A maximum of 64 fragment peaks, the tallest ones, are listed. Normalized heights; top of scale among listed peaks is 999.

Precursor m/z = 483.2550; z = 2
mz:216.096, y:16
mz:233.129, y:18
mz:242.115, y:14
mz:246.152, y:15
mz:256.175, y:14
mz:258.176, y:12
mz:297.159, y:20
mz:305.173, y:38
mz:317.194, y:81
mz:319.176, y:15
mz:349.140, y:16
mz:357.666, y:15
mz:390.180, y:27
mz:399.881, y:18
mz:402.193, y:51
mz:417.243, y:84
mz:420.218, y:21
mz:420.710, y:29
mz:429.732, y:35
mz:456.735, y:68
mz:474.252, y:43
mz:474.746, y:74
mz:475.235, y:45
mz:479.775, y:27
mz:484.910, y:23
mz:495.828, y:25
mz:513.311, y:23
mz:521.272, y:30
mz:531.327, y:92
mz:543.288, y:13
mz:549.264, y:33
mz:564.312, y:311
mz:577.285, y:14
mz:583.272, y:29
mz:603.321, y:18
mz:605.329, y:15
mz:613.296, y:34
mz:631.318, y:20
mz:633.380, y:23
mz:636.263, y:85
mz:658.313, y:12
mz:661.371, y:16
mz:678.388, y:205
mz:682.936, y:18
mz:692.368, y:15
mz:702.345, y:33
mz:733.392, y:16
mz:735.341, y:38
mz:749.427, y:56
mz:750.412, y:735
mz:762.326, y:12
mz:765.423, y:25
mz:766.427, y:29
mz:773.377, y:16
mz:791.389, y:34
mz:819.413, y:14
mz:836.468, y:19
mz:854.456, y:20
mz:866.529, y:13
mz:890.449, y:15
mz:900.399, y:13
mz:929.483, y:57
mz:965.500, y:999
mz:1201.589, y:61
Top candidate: SQK[Carboxymethyl]FIER
ID confidence: moderate
Fragment assignments:
m/z 965.50: prec+
m/z 750.41: y5+
m/z 564.31: y4+
m/z 417.24: y3+
m/z 474.75: prec-NH3++
m/z 402.19: b3+
m/z 474.25: prec-H2O++
m/z 791.39: b6+
m/z 549.26: b4+
m/z 521.27: a4+
m/z 773.38: b6-H2O+
m/z 216.10: b2+
m/z 733.39: y5-NH3+

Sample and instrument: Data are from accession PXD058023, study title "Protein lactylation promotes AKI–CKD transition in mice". Taxon: Mus musculus. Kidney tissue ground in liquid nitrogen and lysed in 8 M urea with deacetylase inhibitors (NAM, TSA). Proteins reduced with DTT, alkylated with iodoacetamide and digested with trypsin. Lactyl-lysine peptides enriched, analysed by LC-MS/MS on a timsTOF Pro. Sample conditions: material: kidney. The protease used was trypsin. MS used: timsTOF Pro. Charge deconvolution was applied to those fragments whose charge was readable.